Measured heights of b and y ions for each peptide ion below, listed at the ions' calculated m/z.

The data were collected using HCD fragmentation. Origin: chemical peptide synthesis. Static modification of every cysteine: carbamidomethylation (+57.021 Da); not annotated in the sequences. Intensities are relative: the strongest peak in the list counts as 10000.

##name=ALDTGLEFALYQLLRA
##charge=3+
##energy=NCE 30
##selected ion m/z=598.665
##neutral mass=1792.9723
       m/e       Int.      label
--------------------------------
  947.5673       3169         y8
  918.4567       2795         b9
  876.5302       4097         y7
  847.4196       2188         b8
  763.4461       8511         y6
  700.3512       1671         b7
  600.3828      10000         y5
  571.3086        853         b6
  472.3242       6523         y4
  401.2031       1375         b4
  382.2267       1531       y6^2
  359.2401       4094         y3
  300.1554       2391         b3
  246.1561       3096         y2
  185.1284       4705         b2

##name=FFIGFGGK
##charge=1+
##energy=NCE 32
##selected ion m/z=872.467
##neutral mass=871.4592
       m/e       Int.      label
--------------------------------
  725.3981       1072         y7
  612.3181        556         b5
  578.3297       6250         y6
  465.2496      10000         b4
  465.2456      10000         y5
  408.2282       3813         b3
  408.2242       3813         y4
  295.1441       2205         b2
  261.1557       4463         y3
  147.1128        541         y1

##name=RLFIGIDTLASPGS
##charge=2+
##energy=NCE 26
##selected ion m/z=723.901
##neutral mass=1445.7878
       m/e       Int.      label
--------------------------------
 1187.6783       6685        b11
 1100.6462       2416        b10
 1029.6091        905         b9
  916.5251        546         b8
  815.4774        362         b7
  747.3519         55         y8
  700.4504        522         b6
  671.3799        146      b13^2
  642.8691         79      b12^2
  632.3250         50         y7
  594.3428        368      b11^2
  587.3664         30         b5
  550.8268        660      b10^2
  531.2773         80         y6
  530.3449        256         b4
  515.3082        534       b9^2
  458.7662        465       b8^2
  418.1932        177         y5
  417.2609        190         b3
  347.1561       2467         y4
  270.1924         67         b2
  260.1241      10000         y3
  163.0713         75         y2
  106.0499         18         y1

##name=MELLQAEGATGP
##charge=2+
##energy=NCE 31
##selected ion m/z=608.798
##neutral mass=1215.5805
       m/e       Int.      label
--------------------------------
  943.4553        414         b9
  872.4182        612         b8
  815.3968        576         b7
  686.3542        787         b6
  615.3171        986         b5
  602.2780        534         y7
  487.2585       1089         b4
  402.1983        568         y5
  374.1744       4260         b3
  274.1397       2352         y3
  261.0904       4536         b2
  173.0921      10000         y2
  116.0706       9443         y1

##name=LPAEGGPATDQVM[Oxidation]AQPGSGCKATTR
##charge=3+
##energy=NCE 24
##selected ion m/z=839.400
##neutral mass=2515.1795
       m/e       Int.      label
--------------------------------
 1482.6893       1100        b15
 1354.6307        605        b14
 1233.6005        775        y12
 1202.0551        619      y24^2
 1162.5634       1174        y11
 1153.5286       2328      y23^2
 1136.5582       2336        b12
 1118.0100       1554      y22^2
 1053.4888       5200      y21^2
 1037.4899       1653        b11
 1034.5048      10000        y10
 1024.9780       1313      y20^2
  996.4673       3176      y19^2
  912.4224       1274      y17^2
  909.4312       1509        b10
  880.4305        714         y8
  804.3851        928      y15^2
  794.4043        747         b9
  693.3566        527         b8
  690.8215        736      y13^2
  525.2667       1132         b6
  517.7560       5166      y10^2
  468.2453        630         b5
  448.2514        524         y4
  411.2238       2395         b4
  282.1812       1174         b3
  211.1441       1415         b2
  175.1190        757         y1

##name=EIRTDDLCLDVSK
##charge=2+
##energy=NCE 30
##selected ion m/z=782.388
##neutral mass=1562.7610
       m/e       Int.      label
--------------------------------
 1417.6627       1544        b12
 1330.6307       3315        b11
 1231.5624      10000        b10
 1165.5405        577        y10
 1116.5354       1503         b9
 1064.4928        307         y9
 1003.4513       2117         b8
  949.4659        760         y8
  843.4207       2759         b7
  834.4390       2131         y7
  730.3366       4053         b6
  721.3549        663         y6
  717.8665       6191      y12^2
  709.3350        565      b12^2
  661.3245        284      y11^2
  616.2848       1582      b10^2
  615.3097       1592         b5
  561.3243        789         y5
  558.7713        280       b9^2
  502.2293       1462       b8^2
  500.2827         88         b4
  448.2402       1893         y4
  422.2140        223       b7^2
  399.2350        443         b3
  333.2133       3809         y3
  243.1339        237         b2
  234.1448       7422         y2
  147.1128       2340         y1